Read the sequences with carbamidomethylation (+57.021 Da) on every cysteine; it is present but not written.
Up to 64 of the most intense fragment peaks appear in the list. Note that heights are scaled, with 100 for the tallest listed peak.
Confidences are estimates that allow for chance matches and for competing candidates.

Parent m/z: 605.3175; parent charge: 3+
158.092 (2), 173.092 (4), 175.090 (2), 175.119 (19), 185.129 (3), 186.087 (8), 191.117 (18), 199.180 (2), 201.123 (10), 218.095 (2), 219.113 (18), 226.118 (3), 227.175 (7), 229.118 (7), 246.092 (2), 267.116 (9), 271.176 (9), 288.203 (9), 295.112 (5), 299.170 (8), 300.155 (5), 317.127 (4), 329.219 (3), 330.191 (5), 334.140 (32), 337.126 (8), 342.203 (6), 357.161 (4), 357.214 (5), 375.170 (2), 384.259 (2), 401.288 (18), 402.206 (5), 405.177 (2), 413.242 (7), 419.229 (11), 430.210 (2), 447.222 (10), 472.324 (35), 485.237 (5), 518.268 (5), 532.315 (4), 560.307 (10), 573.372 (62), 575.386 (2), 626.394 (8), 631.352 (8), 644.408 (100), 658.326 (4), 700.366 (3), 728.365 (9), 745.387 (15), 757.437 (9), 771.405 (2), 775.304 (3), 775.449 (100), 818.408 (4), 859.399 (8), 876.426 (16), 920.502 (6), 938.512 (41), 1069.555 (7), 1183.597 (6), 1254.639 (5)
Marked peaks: y1 = 175.119, y2 = 288.203, y3 = 401.288, y4 = 472.324, y5 = 573.372, y6 = 644.408, y7 = 775.449, y8 = 938.512, y9 = 1069.555, y10 = 1183.597, y11 = 1254.639, b2 = 219.113, b3 = 334.140, b4 = 447.222, b5 = 560.307, b7 = 745.387, b8 = 876.426, y1-NH3 = 158.092, y2-NH3 = 271.176, y3-NH3 = 384.259, y6-H2O = 626.394, y7-H2O = 757.437, y8-H2O = 920.502, b7-NH3 = 728.365, b8-NH3 = 859.399, a2 = 191.117, a4 = 419.229, a5 = 532.315, internal AT = 173.092, internal LA = 185.129, internal AN = 186.087, internal IL-CO = 199.180, internal DI-CO = 201.123, internal NM-CO = 218.095, internal IL = 227.175, internal DI = 229.118, internal NM = 246.092, internal MY-CO = 267.116, internal MY = 295.112, internal LAN = 299.170, internal ADI = 300.155, internal ANM = 317.127, internal DIL = 342.203, internal ATAI = 357.214, internal MATA = 375.170, internal ADIL = 413.242, internal LANM = 430.210
ID: FADILANMYMATAILR
Estimated confidence: 0.99
Theoretical neutral mass: 1812.9266 Da | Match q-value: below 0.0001 | From protein: Acyl-coenzyme A dehydrogenase (B9G79_08260, A0A1Z3N7Y6) | Taxon: Bdellovibrio bacteriovorus | Neutral mass: 1812.931 Da | Residues the ladder does not order: F1-A2

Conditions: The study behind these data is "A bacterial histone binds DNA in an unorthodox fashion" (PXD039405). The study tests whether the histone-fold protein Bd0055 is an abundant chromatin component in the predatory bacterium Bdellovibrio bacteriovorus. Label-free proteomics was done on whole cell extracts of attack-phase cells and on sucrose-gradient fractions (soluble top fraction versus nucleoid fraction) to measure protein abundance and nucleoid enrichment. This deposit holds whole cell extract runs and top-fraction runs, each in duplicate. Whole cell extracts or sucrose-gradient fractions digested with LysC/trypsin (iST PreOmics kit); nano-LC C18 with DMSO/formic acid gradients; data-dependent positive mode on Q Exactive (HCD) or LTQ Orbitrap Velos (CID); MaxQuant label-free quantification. Sample details: organism: Bdellovibrio bacteriovorus; material: cells; extract: whole cell extract; method: Q Exactive, HCD, 120 min gradient. Digestion of the proteins employed trypsin. Fragment ions were generated by HCD.